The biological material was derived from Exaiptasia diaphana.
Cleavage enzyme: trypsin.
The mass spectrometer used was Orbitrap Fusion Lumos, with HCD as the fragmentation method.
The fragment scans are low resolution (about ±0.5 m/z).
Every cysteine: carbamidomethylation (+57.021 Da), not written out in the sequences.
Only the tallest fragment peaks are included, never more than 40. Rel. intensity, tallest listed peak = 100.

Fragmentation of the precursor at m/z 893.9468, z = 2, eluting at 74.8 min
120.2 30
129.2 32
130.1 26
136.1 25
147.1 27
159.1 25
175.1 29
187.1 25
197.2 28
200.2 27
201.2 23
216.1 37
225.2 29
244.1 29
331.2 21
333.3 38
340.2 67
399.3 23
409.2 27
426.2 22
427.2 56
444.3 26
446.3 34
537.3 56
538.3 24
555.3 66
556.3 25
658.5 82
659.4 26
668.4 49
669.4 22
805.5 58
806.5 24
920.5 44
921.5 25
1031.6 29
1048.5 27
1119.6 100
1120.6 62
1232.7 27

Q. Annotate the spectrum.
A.
* 120.2 = imm F
* 129.2 = y1-H2O
* 147.1 = y1
* 197.2 = a2
* 225.2 = b2
* 333.3 = y3
* 340.2 = b3
* 399.3 = a4
* 409.2 = b4-H2O
* 427.2 = b4
* 446.3 = y4
* 537.3 = b5-H2O
* 555.3 = b5
* 556.3 = b5 M+1
* 658.5 = y6
* 659.4 = y6 M+1
* 668.4 = b6
* 669.4 = b6 M+1
* 805.5 = y7
* 806.5 = y7 M+1
* 920.5 = y8
* 921.5 = y8 M+1
* 1031.6 = y9-NH3
* 1048.5 = y9
* 1119.6 = y10
* 1120.6 = y10 M+1
* 1232.7 = y11

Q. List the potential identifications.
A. (-17.03)-QLDSQIAQDFPDLSVK (very high)

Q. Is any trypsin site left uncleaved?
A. None present.

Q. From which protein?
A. LEM domain-containing protein 2 (A0A913XY24), residues 328 to 343.

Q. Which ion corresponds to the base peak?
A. Peak m/z 1119.6 -> y10: the last 10 residues (AQDFPDLSVK), charge 1+.